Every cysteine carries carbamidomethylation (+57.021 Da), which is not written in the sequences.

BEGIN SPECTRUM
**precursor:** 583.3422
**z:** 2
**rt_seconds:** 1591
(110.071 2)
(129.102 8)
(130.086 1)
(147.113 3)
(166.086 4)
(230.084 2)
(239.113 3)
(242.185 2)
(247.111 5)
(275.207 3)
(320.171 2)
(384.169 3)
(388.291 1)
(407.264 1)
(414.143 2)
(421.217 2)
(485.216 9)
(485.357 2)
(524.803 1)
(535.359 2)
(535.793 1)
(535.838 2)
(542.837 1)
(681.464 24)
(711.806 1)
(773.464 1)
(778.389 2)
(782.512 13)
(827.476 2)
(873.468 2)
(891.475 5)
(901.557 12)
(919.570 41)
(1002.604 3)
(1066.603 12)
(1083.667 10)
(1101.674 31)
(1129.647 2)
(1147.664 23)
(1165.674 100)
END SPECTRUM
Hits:
#1 VM(ox)HTPPVLKK, confident, 99%
Mods: oxidation on M2
Elemental formula: C53H92N14O13S
Mass error: +0.8 ppm
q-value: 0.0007
Taxon: Homo sapiens
Measured neutral mass: 1164.670 Da
Residues the ladder does not order: P5-V7
Peak annotations:
110.071,Imm-H
129.102,y1-H2O
130.086,y1-NH3
147.113,y1
239.113,int. HT
242.185,int. LK
247.111,b2
275.207,y2
320.171,b3-CH4SO
384.169,b3
388.291,y3
407.264,int. PPVL
421.217,b4-CH4SO
485.216,b4
524.803,y9-H2O++
535.359,int. PPVLK
681.464,y6
778.389,b7
782.512,y7
827.476,b8-CH4SO
873.468,b8-H2O
891.475,b8
901.557,y8-H2O
919.570,y8
1002.604,y9-CH4SO
1066.603,y9
1165.674,precursor

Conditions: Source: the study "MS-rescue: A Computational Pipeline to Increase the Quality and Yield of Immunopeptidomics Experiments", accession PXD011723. This one is from Homo sapiens. Conditions of this sample: strain: Jurkat; material: cells; health: T-cell acute lymphoblastic leukemia; treatment: lysis with sodium deoxycholate; dose: 0.25% (w/v); extract: HLA class I immunoprecipitation (W6/32); fraction: pooled even fractions. The analysis was done without digesting the sample with a protease. Recorded on Orbitrap Fusion Lumos.